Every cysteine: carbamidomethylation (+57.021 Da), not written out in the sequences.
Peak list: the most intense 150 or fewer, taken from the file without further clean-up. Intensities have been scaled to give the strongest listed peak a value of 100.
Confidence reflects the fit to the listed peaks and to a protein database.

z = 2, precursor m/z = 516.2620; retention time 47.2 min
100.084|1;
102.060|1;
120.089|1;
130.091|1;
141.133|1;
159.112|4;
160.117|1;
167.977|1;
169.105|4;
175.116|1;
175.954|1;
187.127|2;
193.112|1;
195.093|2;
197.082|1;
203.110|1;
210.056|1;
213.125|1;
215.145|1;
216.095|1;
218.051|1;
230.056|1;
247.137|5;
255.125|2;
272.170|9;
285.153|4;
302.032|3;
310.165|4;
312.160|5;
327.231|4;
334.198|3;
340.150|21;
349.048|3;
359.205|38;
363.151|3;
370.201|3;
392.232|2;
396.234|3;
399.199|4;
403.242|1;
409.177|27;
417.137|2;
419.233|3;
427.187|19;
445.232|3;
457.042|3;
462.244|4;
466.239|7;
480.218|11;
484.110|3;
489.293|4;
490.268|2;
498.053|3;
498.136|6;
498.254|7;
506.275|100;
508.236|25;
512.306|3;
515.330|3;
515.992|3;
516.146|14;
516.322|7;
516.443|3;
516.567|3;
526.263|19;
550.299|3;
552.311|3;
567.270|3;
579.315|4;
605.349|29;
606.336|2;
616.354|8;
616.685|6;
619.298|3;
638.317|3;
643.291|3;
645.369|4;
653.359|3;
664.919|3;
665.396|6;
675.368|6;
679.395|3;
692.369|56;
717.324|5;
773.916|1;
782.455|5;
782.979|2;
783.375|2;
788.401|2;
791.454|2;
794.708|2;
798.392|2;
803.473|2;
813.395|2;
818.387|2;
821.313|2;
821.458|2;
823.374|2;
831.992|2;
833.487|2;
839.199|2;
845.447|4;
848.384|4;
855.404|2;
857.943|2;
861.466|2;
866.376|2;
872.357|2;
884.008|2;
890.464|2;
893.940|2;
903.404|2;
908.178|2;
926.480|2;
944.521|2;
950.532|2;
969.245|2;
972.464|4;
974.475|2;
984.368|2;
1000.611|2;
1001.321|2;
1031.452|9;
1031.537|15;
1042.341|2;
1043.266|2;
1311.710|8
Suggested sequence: [-17.0265]-QEVSVFSPR (confident, 99%)
PTMs: cyclisation to pyroglutamate on the N-terminus; Formula: C46H70N12O15; Calculated monoisotopic mass: 1030.5084 Da
Identified fragments: 272.170 is y2+ +PR, 359.205 is y3+ +S, 506.275 is y4+ +F, 605.349 is y5+ +V, 692.369 is y6+ +S, 791.454 is y7+ +V, 340.150 is b3+ +[-17.0265]-QEV, 427.187 is b4+ +S, 526.263 is b5+ +V, 409.177 is b4-H2O+, 508.236 is b5-H2O+, 312.160 is a3+

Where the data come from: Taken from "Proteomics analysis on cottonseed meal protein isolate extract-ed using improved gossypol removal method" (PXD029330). The sample under study is from Gossypium hirsutum. Conditions of this sample: material: cottonseed meal protein isolate; treatment: gossypol removal (phosphoric acid in ethanol). Protease: trypsin. The spectra were recorded on TripleTOF 6600.